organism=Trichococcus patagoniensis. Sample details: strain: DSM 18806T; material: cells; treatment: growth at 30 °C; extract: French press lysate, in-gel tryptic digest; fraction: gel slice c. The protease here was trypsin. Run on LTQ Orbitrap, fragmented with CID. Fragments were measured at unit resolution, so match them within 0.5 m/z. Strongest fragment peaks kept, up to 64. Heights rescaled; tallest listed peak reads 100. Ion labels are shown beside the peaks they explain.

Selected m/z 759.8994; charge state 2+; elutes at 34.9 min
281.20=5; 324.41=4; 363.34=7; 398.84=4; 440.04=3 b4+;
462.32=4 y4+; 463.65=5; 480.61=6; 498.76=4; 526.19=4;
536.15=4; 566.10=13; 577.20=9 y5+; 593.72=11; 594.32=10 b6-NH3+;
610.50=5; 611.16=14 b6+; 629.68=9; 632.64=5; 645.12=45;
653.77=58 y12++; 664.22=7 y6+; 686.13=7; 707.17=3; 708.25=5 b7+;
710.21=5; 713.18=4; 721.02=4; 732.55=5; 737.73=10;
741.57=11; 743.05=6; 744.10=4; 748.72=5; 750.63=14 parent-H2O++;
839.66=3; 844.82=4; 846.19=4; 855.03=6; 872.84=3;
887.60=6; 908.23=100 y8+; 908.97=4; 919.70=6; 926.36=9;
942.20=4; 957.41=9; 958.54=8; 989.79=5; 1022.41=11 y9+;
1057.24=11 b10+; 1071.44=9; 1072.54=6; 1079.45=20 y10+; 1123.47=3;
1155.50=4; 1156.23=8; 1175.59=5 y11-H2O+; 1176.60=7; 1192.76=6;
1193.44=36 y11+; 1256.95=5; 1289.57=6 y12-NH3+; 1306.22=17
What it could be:
- VLINGNPFSDVSEK (0.99)
Modified residues: none
Elemental formula: C67H107N17O23
Calculated monoisotopic mass: 1517.7726 Da
Precursor error: +7.7 ppm
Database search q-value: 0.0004
Organism: Trichococcus patagoniensis
Observed mass: 1517.784 Da
Stretches of unproven order: V1-L2, V11-K14